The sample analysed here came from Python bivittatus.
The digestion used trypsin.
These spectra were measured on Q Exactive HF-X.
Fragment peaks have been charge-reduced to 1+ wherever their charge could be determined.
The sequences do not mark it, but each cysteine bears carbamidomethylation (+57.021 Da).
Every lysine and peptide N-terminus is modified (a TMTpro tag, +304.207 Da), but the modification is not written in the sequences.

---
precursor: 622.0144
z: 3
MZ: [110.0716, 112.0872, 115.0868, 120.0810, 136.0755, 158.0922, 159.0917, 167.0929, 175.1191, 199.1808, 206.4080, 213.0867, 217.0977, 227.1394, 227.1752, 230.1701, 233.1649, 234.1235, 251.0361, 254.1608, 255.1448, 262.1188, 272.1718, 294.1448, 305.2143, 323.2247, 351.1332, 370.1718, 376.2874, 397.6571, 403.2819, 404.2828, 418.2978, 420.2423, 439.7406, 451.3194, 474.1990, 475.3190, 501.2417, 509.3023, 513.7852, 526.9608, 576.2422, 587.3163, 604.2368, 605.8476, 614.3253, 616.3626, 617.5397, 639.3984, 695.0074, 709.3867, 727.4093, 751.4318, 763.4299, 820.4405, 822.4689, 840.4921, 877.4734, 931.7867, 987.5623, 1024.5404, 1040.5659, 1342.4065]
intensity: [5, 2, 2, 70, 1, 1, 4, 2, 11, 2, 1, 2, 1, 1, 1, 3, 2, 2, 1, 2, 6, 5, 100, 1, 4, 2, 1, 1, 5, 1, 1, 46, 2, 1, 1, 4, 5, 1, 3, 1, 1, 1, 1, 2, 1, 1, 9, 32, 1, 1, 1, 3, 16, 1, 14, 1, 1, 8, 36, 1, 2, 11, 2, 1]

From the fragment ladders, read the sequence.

The precursor, m/z 622.0144 with charge state 3+, has neutral mass 1863.021 Da.

The y-ion series, read from the C-terminus, with a start of 19.018 (water plus a proton):
y1 175.1191: +156.1013 = R
y2 272.1718: +97.0527 = P
y4 501.2417: +229.0699 = a gap that may be D + N (this step gives no order)
y5 614.3253: +113.0836 = L/I
y6 727.4093: +113.0840 = L/I
y7 840.4921: +113.0828 = L/I
y8 987.5623: +147.0702 = F
Whole peptide (MH+) minus the last y ion: 876.47 = an unassigned stretch

b series, N-terminal residue first, counted from a proton (1.007):
b1 404.2828: +403.2755 = V with the terminal +304.21
b3 616.3626: +212.0798 = a gap that may be D + P (this step gives no order)
b4 763.4299: +147.0673 = F
b5 877.4734: +114.0435 = N
b6 1024.5404: +147.0670 = F

So far the sequence reads V[212.0798]FNFLLL[229.0699]PR, with masses in place of the unread parts. Each L may be isoleucine.

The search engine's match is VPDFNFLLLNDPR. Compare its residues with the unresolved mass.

212.0798 Da is PD, whose residues add up to 212.080.
229.0699 Da is ND, whose residues add up to 229.070.
The whole peptide comes to 1863.022 Da, against 1863.021 measured.

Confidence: near certain
What each peak is:
  175.1191 y1
  272.1718 y2
  501.2417 y4
  614.3253 y5
  727.4093 y6
  840.4921 y7
  987.5623 y8
  404.2828 b1
  616.3626 b3
  763.4299 b4
  877.4734 b5
  1024.5404 b6
  158.0922 y1-NH3
  254.1608 y2-H2O
  255.1448 y2-NH3
  370.1718 y3-NH3
  376.2874 a1
  199.1808 int(LL-CO)
  213.0867 int(PD)
  227.1752 int(LL)
  234.1235 int(FN-CO)
  262.1188 int(FN)
  474.1990 int(PDFN)
  112.0872 Imm-R-NH3
  120.0810 Imm-F
  305.2143 tag ion